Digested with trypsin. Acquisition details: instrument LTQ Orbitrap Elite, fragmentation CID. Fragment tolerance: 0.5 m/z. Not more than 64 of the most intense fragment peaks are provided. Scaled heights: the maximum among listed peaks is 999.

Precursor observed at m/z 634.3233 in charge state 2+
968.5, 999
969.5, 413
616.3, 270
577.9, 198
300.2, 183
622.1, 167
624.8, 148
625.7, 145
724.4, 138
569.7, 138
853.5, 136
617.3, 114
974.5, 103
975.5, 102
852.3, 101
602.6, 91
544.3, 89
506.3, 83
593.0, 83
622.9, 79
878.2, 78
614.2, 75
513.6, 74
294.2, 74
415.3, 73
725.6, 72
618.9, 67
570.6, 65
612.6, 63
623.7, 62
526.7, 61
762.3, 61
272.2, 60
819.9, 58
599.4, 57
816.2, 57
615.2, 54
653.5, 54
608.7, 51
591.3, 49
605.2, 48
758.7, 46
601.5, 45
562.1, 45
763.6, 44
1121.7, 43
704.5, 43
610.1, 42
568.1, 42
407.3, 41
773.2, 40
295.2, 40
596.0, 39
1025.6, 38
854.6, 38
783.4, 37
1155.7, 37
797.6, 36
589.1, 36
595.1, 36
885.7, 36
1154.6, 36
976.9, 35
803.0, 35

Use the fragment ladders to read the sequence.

Precursor: m/z 634.3233; charge: 2+; neutral mass: 1266.632 Da.

In the y series, reading runs from the C-terminus and begins at water plus a proton (19.018):
y2 294.2: +275.2 = possibly F + K/Q, or K/Q + M(+15.99) (order not shown)
y3 407.3: +113.1 = L/I
y4 506.3: +99.0 = V
y5 653.5: +147.2 = maybe F, or M(+15.99)
y6 724.4: +70.9 = A
y7 853.5: +129.1 = E
y8 968.5: +115.0 = D
y9 1154.6: +186.1 = W
Going from the last y ion to the whole peptide (MH+): 113.0 = L/I

With a proton (1.007) as the starting point, the b ladder from the N-terminus reads:
b2 300.2: +299.2 = possibly L/I + W (order not shown)
b3 415.3: +115.1 = D
b4 544.3: +129.0 = E
b6 762.3: +218.0 = possibly A + F, or A + M(+15.99), or C + D, or M + S (order not shown)
b8 974.5: +212.2 = possibly D + P, or L/I + V (order not shown)
Going from the last b ion to the whole peptide (MH+ minus water): 275.1 = possibly F + K/Q, or K/Q + M(+15.99) (order not shown)

Reading, N- to C-terminus: LWDEA[147.2]VL[275.2] (unresolved stretches are given as masses). L stands for leucine or isoleucine, which have the same mass.

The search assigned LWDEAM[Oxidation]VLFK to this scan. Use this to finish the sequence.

147.2 Da is M[Oxidation], whose residues add up to 147.035.
275.2 Da is FK, whose residues add up to 275.163.
The peptide's calculated mass is 1266.632 Da.

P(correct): 99%
Fragment ions:
| m/z | ion |
|---|---|
| 294.2 | y2 +FK |
| 407.3 | y3 +L |
| 506.3 | y4 +V |
| 653.5 | y5 +M[Oxidation] |
| 724.4 | y6 +A |
| 853.5 | y7 +E |
| 968.5 | y8 +D |
| 1154.6 | y9 +W |
| 577.9 | y9^2 |
| 300.2 | b2 +LW |
| 415.3 | b3 +D |
| 544.3 | b4 +E |
| 762.3 | b6 +AM[Oxidation] |
| 974.5 | b8 +VL |
| 272.2 | a2 |
| 854.6 | y7 iso1 |
| 969.5 | y8 iso1 |